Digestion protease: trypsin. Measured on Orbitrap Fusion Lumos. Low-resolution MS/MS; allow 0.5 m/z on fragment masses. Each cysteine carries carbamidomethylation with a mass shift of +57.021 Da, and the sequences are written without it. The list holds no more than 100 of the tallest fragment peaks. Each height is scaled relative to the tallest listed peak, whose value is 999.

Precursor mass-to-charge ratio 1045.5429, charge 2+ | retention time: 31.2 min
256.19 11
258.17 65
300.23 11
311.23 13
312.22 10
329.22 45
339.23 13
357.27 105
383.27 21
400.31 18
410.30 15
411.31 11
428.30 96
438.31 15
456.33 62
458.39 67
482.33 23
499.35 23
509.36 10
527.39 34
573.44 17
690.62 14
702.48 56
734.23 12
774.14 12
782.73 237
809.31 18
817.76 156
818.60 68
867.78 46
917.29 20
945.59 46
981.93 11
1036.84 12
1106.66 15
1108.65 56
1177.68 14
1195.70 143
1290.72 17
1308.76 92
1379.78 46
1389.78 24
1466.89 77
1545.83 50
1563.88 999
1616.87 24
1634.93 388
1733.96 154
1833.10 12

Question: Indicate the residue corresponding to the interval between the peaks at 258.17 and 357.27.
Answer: Gap: 99.10 | Match: valine (V) | Residue mass: 99.07

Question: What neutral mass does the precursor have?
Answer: Evaluating 2 × (m/z − 1.00728) gives 2089.071 Da.

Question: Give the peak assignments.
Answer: 458.39 -> y4 | 573.44 -> y5 +D | 702.48 -> y6 +E | 945.59 -> y8 +KD | 1108.65 -> y9 +Y | 1195.70 -> y10 +S | 1308.76 -> y11 +L | 1379.78 -> y12 +A | 1466.89 -> y13 +S | 1563.88 -> y14 +P | 782.73 -> y14^2 | 1634.93 -> y15 +A | 817.76 -> y15^2 | 1733.96 -> y16 +V | 867.78 -> y16^2 | 258.17 -> b3 +GAE | 357.27 -> b4 +V | 456.33 -> b5 +V | 527.39 -> b6 +A | 1177.68 -> y10-H2O | 1290.72 -> y11-H2O | 1545.83 -> y14-H2O | 1616.87 -> y15-H2O | 339.23 -> b4-H2O | 438.31 -> b5-H2O | 509.36 -> b6-H2O | 329.22 -> a4 | 428.30 -> a5 | 499.35 -> a6

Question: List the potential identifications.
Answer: GAEVVAPSALSYKDEDLAVR (secure)

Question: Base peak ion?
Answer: m/z 1563.88 is identified as y14, representing the last 14 residues (PSALSYKDEDLAVR), charge 1+.